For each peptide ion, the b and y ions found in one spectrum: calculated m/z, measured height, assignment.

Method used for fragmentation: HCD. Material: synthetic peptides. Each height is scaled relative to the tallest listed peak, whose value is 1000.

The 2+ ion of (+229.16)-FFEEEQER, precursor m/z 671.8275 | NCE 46
-----
175.119 | 1000 "y1+"
304.162 | 70 "y2+"
377.239 | 490 "b1+"
432.220 | 170 "y3+"
524.307 | 360 "b2+"
561.263 | 120 "y4+"
653.350 | 480 "b3+"
690.305 | 100 "y5+"
782.392 | 280 "b4+"
819.348 | 50 "y6+"
911.435 | 60 "b5+"
966.416 | 50 "y7+"
-----

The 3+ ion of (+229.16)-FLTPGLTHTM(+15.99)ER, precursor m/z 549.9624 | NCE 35
-----
175.119 | 170 "y1+"
345.155 | 360 "y5++"
377.239 | 210 "b1+"
395.679 | 240 "y6++"
451.197 | 80 "y3+"
452.221 | 40 "y7++"
480.732 | 20 "y8++"
490.323 | 480 "b2+"
548.821 | 80 "b8++"
552.245 | 460 "y4+"
579.782 | 10 "y10++"
591.370 | 1000 "b3+"
599.345 | 50 "b9++"
672.863 | 10 "b10++"
689.304 | 350 "y5+"
737.384 | 30 "b11++"
745.445 | 860 "b5+"
790.351 | 230 "y6+"
858.529 | 310 "b6+"
903.435 | 30 "y7+"
959.576 | 200 "b7+"
1057.510 | 60 "y9+"
-----

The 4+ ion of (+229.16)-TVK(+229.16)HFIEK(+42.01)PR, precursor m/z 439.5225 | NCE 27
-----
175.119 | 10 "y1+"
272.172 | 70 "y2+"
308.873 | 260 "b4+++"
331.218 | 10 "b1+"
342.706 | 30 "y5++"
357.895 | 240 "b5+++"
394.276 | 400 "b3++"
395.590 | 80 "b6+++"
416.240 | 40 "y6++"
438.604 | 50 "b7+++"
442.277 | 90 "y3+"
462.805 | 1000 "b4++"
484.769 | 20 "y7++"
495.306 | 20 "b8+++"
536.339 | 110 "b5++"
571.320 | 310 "y4+"
684.404 | 130 "y5+"
831.472 | 30 "y6+"
-----

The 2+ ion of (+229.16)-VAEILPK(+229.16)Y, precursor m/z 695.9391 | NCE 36
-----
329.239 | 260 "b1+"
400.276 | 160 "b2+"
529.318 | 530 "b3+"
539.339 | 40 "y2+"
605.402 | 100 "b7++"
636.392 | 1000 "y3+"
642.402 | 480 "b4+"
749.476 | 230 "y4+"
755.486 | 450 "b5+"
862.560 | 70 "y5+"
991.603 | 50 "y6+"
1062.640 | 140 "y7+"
-----

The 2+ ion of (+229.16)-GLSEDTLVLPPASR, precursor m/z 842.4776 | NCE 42
-----
175.119 | 440 "y1+"
262.151 | 100 "y2+"
287.192 | 540 "b1+"
333.188 | 30 "y3+"
400.276 | 290 "b2+"
430.241 | 170 "y4+"
487.308 | 210 "b3+"
527.294 | 1000 "y5+"
616.350 | 160 "b4+"
640.378 | 240 "y6+"
731.377 | 840 "b5+"
739.446 | 110 "y7+"
832.425 | 760 "b6+"
852.530 | 120 "y8+"
945.509 | 650 "b7+"
953.578 | 500 "y9+"
1044.578 | 370 "b8+"
1068.605 | 100 "y10+"
1157.661 | 100 "b9+"
1284.679 | 100 "y12+"
1397.763 | 40 "y13+"
-----

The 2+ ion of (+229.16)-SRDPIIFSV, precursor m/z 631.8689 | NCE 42
-----
118.086 | 157 "y1+"
205.118 | 607 "y2+"
317.202 | 45 "b1+"
343.195 | 270 "b4++"
352.187 | 45 "y3+"
399.737 | 1000 "b5++"
456.279 | 753 "b6++"
473.303 | 157 "b2+"
529.813 | 270 "b7++"
573.329 | 90 "b8++"
588.330 | 483 "b3+"
675.408 | 22 "y6+"
685.383 | 90 "b4+"
798.467 | 483 "b5+"
911.551 | 236 "b6+"
1058.620 | 34 "b7+"
-----

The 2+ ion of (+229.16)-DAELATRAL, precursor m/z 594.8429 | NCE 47
-----
132.102 | 110 "y1+"
203.139 | 70 "y2+"
345.197 | 380 "b1+"
359.240 | 60 "y3+"
416.234 | 260 "b2+"
460.288 | 70 "y4+"
493.777 | 40 "b7++"
531.325 | 110 "y5+"
545.277 | 1000 "b3+"
644.409 | 130 "y6+"
658.361 | 470 "b4+"
729.398 | 220 "b5+"
773.452 | 20 "y7+"
830.446 | 50 "b6+"
844.489 | 190 "y8+"
-----

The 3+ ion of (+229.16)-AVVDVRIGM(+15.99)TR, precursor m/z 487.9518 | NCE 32
-----
175.119 | 35 "y1+"
301.207 | 47 "b1+"
400.276 | 82 "b2+"
424.742 | 906 "y7++"
435.274 | 24 "b6++"
480.223 | 24 "y4+"
499.344 | 59 "b3+"
593.308 | 35 "y5+"
614.371 | 1000 "b4+"
-----

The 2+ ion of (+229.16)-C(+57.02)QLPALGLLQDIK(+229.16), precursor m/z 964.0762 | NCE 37
-----
376.276 | 450 "y1+"
390.201 | 370 "b1+"
489.360 | 710 "y2+"
518.259 | 1000 "b2+"
604.387 | 190 "y3+"
631.344 | 820 "b3+"
648.908 | 20 "y10++"
728.396 | 50 "b4+"
732.445 | 190 "y4+"
799.433 | 240 "b5+"
845.529 | 160 "y5+"
912.517 | 180 "b6+"
958.613 | 60 "y6+"
969.539 | 150 "b7+"
1015.635 | 230 "y7+"
1082.623 | 120 "b8+"
1128.719 | 90 "y8+"
1195.707 | 70 "b9+"
1199.756 | 50 "y9+"
1296.809 | 480 "y10+"
1323.766 | 30 "b10+"
1409.893 | 60 "y11+"
1438.793 | 140 "b11+"
1537.952 | 20 "y12+"
1551.877 | 30 "b12+"
-----

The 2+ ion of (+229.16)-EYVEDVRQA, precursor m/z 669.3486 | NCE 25
-----
218.114 | 10 "y2+"
359.213 | 50 "b1+"
374.215 | 10 "y3+"
473.283 | 1000 "y4+"
522.276 | 20 "b2+"
560.795 | 160 "b7++"
588.310 | 30 "y5+"
621.345 | 30 "b3+"
624.825 | 70 "b8++"
717.353 | 10 "y6+"
750.387 | 30 "b4+"
865.414 | 670 "b5+"
964.482 | 20 "b6+"
979.484 | 30 "y8+"
-----

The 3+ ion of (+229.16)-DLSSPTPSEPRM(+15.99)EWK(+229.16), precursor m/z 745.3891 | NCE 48
-----
345.197 | 1000 "b1+"
346.202 | 100 "y3++"
376.276 | 280 "y1+"
458.281 | 290 "b2+"
545.313 | 350 "b3+"
562.355 | 190 "y2+"
632.345 | 310 "b4+"
691.398 | 80 "y3+"
729.398 | 20 "b5+"
830.446 | 90 "b6+"
1014.531 | 10 "b8+"
1143.573 | 20 "b9+"
-----